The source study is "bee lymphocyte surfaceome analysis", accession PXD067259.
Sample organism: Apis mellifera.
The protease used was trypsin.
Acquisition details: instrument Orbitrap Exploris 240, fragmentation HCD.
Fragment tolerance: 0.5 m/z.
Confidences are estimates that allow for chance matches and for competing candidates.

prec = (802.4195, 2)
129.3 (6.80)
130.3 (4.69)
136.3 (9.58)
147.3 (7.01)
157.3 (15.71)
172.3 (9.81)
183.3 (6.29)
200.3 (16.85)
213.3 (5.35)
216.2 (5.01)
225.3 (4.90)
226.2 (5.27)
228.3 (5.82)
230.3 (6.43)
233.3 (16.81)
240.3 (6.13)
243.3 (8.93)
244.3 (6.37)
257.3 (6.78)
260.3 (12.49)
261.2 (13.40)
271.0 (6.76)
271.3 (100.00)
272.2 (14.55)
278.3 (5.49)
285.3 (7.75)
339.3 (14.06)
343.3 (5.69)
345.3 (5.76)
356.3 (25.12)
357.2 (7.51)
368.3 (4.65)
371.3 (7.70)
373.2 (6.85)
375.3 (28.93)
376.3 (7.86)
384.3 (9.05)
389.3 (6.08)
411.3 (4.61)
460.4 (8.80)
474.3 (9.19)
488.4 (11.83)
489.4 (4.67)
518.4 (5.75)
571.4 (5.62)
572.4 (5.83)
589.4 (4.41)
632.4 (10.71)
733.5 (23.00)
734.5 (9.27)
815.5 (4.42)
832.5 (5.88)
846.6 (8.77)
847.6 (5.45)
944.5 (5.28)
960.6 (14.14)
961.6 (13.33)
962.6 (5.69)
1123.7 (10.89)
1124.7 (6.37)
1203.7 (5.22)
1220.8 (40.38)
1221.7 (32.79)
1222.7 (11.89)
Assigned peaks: 147.3: y(1) +K, 260.3: y(2) +L, 389.3: y(3) +E, 518.4: y(4) +E, 632.4: y(5) +N, 733.5: y(6) +T, 846.6: y(7) +I, 960.6: y(8) +N, 1123.7: y(9) +Y, 1220.8: y(10) +P, 157.3: b(2) +VG, 271.3: b(3) +N, 384.3: b(4) +L, 371.3: y(3)-H2O, 1203.7: y(10)-NH3, 356.3: a(4), 243.3: a(3) or y(2)-NH3, 136.3: imm. Y, 734.5: y(6) M+1, 847.6: y(7) M+1, 1124.7: y(9) M+1, 1221.7: y(10) M+1
Likeliest peptide: VGNLPYNITNEELK (prob. 99%)
PTMs: none; Chemical formula: C71H114N18O24; Calculated mass: 1602.8253 Da; Precursor error: -0.6 ppm; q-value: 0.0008; Species: Apis mellifera; Cleavage: one end was not made by the enzyme